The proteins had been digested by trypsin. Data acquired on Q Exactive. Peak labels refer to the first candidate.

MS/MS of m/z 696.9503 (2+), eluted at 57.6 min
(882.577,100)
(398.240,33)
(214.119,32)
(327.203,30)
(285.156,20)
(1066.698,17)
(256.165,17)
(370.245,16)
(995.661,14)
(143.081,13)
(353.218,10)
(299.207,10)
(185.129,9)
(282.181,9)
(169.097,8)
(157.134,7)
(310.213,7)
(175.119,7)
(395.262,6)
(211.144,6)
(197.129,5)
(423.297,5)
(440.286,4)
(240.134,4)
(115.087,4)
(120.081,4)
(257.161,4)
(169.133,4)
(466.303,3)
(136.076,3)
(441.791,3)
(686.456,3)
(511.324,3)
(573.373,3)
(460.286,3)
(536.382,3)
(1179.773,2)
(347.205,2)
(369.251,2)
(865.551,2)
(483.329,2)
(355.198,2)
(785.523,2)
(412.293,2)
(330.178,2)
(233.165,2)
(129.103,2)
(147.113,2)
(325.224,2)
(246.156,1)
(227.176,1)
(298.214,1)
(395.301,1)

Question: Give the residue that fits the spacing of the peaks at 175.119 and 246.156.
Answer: The interval measures 71.037 and matches alanine (A), residue mass 71.037.

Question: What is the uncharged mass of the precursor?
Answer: Subtract 1.00728 from the m/z and multiply the result by 2: 1391.886 Da.

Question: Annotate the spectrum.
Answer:
175.119: y1 +R
246.156: y2 +A
347.205: y3 +T
460.286: y4 +L
573.373: y5 +I
686.456: y6 +L
785.523: y7 +V
882.577: y8 +P
441.791: y8^2
995.661: y9 +I
1066.698: y10 +A
1179.773: y11 +L
143.081: b2 +AA
214.119: b3 +A
327.203: b4 +L
398.240: b5 +A
511.324: b6 +I
330.178: y3-NH3
865.551: y8-NH3
115.087: a2
299.207: a4
370.245: a5
483.329: a6
157.134: internal-AL-CO
169.133: internal-PV-CO
185.129: internal-AL
197.129: internal-PV
211.144: internal-IP
227.176: internal-LI
256.165: internal-AAL
282.181: internal-AIP
298.214: internal-LAI
310.213: internal-IPV
369.251: internal-ALAI
395.262: internal-LAIP
423.297: internal-IPVL
536.382: internal-PVLIL

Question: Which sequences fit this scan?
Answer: AAALAIPVLILTAR [0.99]

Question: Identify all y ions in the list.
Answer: y1, y2, y3, y4, y5, y6, y7, y8, y9, y10 and y11.

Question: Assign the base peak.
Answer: m/z 882.577 is assigned as y8, that is, the last 8 residues (PVLILTAR), charge 1+.